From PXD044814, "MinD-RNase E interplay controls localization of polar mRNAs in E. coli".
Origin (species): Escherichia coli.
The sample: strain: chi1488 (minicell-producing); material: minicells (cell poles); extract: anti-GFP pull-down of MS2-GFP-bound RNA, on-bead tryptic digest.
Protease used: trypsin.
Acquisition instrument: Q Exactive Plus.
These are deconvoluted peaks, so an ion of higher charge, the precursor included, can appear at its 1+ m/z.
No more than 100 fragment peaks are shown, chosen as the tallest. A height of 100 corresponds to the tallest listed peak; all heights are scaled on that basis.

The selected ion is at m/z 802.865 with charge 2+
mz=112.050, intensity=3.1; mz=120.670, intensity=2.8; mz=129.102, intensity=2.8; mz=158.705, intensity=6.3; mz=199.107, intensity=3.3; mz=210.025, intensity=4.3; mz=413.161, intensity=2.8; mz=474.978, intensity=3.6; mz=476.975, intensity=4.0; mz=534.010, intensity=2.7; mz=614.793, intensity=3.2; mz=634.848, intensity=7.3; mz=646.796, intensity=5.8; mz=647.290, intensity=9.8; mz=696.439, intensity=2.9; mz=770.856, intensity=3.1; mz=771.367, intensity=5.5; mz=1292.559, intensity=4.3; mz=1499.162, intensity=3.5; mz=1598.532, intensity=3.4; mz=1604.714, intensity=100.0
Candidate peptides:
#1 TPNPGNTM[Oxidation]SEQLGDK (60%)
#2 another sequence or form (40%)
Neutral mass: 1603.715 Da
Explained peaks: 129.102: y1-H2O | 199.107: b2 | 614.793: y12-CH4SO^2 | 646.796: y12^2 | 1292.559: y12 | 1604.714: prec